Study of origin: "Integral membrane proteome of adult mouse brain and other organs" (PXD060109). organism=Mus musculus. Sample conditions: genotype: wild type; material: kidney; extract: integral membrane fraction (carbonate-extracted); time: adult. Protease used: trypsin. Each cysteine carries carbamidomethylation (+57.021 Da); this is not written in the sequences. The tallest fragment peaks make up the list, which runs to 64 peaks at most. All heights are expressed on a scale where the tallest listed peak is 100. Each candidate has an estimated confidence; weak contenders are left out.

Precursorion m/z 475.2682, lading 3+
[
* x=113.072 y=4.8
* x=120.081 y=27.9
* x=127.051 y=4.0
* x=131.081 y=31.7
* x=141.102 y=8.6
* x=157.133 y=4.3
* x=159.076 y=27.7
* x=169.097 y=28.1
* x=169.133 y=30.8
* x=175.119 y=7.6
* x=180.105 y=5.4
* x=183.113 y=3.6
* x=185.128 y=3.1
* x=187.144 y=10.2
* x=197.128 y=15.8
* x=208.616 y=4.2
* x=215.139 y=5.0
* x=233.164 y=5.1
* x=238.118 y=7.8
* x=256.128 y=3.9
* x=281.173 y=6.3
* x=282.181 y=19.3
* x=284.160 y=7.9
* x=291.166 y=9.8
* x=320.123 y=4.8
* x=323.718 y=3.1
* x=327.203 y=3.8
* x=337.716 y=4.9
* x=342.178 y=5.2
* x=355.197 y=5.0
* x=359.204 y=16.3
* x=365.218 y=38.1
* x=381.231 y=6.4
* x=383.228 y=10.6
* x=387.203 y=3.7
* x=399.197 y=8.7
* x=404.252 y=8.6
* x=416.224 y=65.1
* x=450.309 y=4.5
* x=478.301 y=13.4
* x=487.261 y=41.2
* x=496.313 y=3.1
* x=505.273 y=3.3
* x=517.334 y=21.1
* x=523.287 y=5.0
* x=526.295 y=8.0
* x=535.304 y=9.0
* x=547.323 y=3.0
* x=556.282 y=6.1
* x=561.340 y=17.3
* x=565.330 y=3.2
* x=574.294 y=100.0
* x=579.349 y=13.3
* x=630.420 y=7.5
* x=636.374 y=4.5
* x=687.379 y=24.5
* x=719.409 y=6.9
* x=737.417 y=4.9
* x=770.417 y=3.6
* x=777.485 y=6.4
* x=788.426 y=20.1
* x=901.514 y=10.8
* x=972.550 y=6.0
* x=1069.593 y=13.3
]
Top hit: ASPVPALTLSAGPSR (0.99)
Theoretical neutral mass: 1422.7831 Da; Cleavages seen: 12 of 14; Protein match: Cadherin-16 (Cdh16, O88338)
Fragment matches:
[
* x=113.072 y=4.8 (?)
* x=120.081 y=27.9 (?)
* x=127.051 y=4.0 (?)
* x=131.081 y=31.7 (a2)
* x=141.102 y=8.6 (internal-PA-CO)
* x=157.133 y=4.3 (internal-AL-CO)
* x=159.076 y=27.7 (b2)
* x=169.097 y=28.1 (internal-PA)
* x=169.133 y=30.8 (internal-PV-CO)
* x=175.119 y=7.6 (y1)
* x=180.105 y=5.4 (y3++)
* x=183.113 y=3.6 (?)
* x=185.128 y=3.1 (internal-AL)
* x=187.144 y=10.2 (internal-LT-CO)
* x=197.128 y=15.8 (internal-PV)
* x=208.616 y=4.2 (y4++)
* x=215.139 y=5.0 (internal-LT)
* x=233.164 y=5.1 (?)
* x=238.118 y=7.8 (b3-H2O)
* x=256.128 y=3.9 (b3)
* x=281.173 y=6.3 (?)
* x=282.181 y=19.3 (internal-PAL)
* x=284.160 y=7.9 (internal-SPV)
* x=291.166 y=9.8 (?)
* x=320.123 y=4.8 (?)
* x=323.718 y=3.1 (?)
* x=327.203 y=3.8 (a4)
* x=337.716 y=4.9 (?)
* x=342.178 y=5.2 (y3-NH3)
* x=355.197 y=5.0 (b4)
* x=359.204 y=16.3 (y3)
* x=365.218 y=38.1 (internal-PVPA)
* x=381.231 y=6.4 (?)
* x=383.228 y=10.6 (internal-PALT)
* x=387.203 y=3.7 (?)
* x=399.197 y=8.7 (y4-NH3)
* x=404.252 y=8.6 (?)
* x=416.224 y=65.1 (y4)
* x=450.309 y=4.5 (?)
* x=478.301 y=13.4 (internal-PVPAL)
* x=487.261 y=41.2 (y5)
* x=496.313 y=3.1 (internal-PALTL)
* x=505.273 y=3.3 (b6-H2O)
* x=517.334 y=21.1 (?)
* x=523.287 y=5.0 (b6)
* x=526.295 y=8.0 (y11-H2O++)
* x=535.304 y=9.0 (y11++)
* x=547.323 y=3.0 (?)
* x=556.282 y=6.1 (y6-H2O)
* x=561.340 y=17.3 (?)
* x=565.330 y=3.2 (?)
* x=574.294 y=100.0 (y6)
* x=579.349 y=13.3 (internal-PVPALT)
* x=630.420 y=7.5 (?)
* x=636.374 y=4.5 (b7)
* x=687.379 y=24.5 (y7)
* x=719.409 y=6.9 (b8-H2O)
* x=737.417 y=4.9 (b8)
* x=770.417 y=3.6 (y8-H2O)
* x=777.485 y=6.4 (?)
* x=788.426 y=20.1 (y8)
* x=901.514 y=10.8 (y9)
* x=972.550 y=6.0 (y10)
* x=1069.593 y=13.3 (y11)
]